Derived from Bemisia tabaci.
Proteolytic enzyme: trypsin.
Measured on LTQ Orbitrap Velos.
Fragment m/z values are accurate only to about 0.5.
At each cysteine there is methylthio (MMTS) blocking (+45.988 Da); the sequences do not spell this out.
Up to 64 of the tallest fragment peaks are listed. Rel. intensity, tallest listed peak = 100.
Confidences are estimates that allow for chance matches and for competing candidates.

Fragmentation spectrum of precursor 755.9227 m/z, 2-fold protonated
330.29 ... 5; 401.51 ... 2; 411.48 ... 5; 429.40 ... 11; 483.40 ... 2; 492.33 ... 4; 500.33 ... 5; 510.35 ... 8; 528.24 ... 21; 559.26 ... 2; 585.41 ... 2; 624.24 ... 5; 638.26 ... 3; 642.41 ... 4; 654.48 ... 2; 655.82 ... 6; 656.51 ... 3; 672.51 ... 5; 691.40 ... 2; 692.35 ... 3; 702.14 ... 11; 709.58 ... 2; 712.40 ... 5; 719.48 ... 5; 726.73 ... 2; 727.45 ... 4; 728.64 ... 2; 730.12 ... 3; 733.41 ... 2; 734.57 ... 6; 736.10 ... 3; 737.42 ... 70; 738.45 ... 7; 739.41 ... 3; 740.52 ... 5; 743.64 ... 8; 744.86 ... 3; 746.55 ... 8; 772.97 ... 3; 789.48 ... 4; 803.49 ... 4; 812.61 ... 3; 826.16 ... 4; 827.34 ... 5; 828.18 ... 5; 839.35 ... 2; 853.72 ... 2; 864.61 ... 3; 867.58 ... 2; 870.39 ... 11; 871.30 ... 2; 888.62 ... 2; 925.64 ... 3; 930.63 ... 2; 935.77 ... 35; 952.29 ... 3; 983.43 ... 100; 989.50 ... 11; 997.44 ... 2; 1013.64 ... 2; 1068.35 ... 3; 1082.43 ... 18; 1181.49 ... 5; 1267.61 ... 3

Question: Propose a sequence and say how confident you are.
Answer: SLEVVPDVIDSLPK
Probability: 0.99

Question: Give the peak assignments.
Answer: y5+ 559.26, y6+ 672.51, y9+ 983.43, y10+ 1082.43, y11+ 1181.49, b3+ 330.29, b4+ 429.40, b5+ 528.24, b7+ 740.52, b8+ 839.35, b12+ 1267.61, b5-H2O+ 510.35, a5+ 500.33, parent-H2O++ 746.55

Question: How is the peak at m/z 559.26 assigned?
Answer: That's y5+ at m/z 559.26, in other words the last 5 residues (DSLPK), charge 1+.

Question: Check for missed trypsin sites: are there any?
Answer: No.

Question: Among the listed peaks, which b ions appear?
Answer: b3, b4, b5, b7, b8 and b12.